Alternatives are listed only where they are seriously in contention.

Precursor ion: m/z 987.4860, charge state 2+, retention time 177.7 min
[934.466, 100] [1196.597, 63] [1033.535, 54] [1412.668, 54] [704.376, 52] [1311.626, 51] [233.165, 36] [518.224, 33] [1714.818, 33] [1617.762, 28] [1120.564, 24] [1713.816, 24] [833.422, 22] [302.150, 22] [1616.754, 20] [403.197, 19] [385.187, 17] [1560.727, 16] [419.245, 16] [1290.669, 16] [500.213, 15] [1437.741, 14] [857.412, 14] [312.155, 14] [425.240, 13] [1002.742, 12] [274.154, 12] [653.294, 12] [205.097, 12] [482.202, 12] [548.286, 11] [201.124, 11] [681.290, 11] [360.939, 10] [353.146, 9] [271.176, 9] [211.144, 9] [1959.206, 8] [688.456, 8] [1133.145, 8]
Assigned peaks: 419.25: y3 +MLR | 548.29: y4 +E | 704.38: y6 +GV | 833.42: y7 +E | 934.47: y8 +T | 1033.54: y9 +V | 1196.60: y10 +Y | 1311.63: y11 +D | 1412.67: y12 +T | 1616.75: y14 +GF | 1713.82: y15 +P | 857.41: y15++ | 271.18: y2-NH3 | 233.17: a2 | 201.12: internal VT | 205.10: internal GF | 211.14: internal IP | 302.15: internal PGF | 403.20: internal PGFT | 518.22: internal PGFTD | 681.29: internal PGFTDY | 1617.76: y14 isotope | 1714.82: y15 isotope
Matches: {"FIPGFTDYVTEGVEMLR": "99%"}
Formula: C91H136N20O27S | Share of listed intensity explained: 76% | Cleavages seen: 11 of 16 | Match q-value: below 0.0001 | Source protein: Uncharacterized protein (CT1314, Q8KCU6) | Observed mass: 1972.957 Da

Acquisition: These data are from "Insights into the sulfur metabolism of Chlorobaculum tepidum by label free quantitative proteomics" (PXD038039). Species sampled: Chlorobaculum tepidum TLS. Label-free proteomics of the green sulfur bacterium Chlorobaculum tepidum at different metabolic states: sulfur production (10 h), start (20 h) and end (40 h) of sulfur consumption after incubation. Whole cell lysates and purified extracellular sulfur globules were analysed. Recorded for this sample: material: whole cell lysate; time: 20 hours post incubation. Enzyme used for proteolysis: trypsin. The fragments were produced by HCD.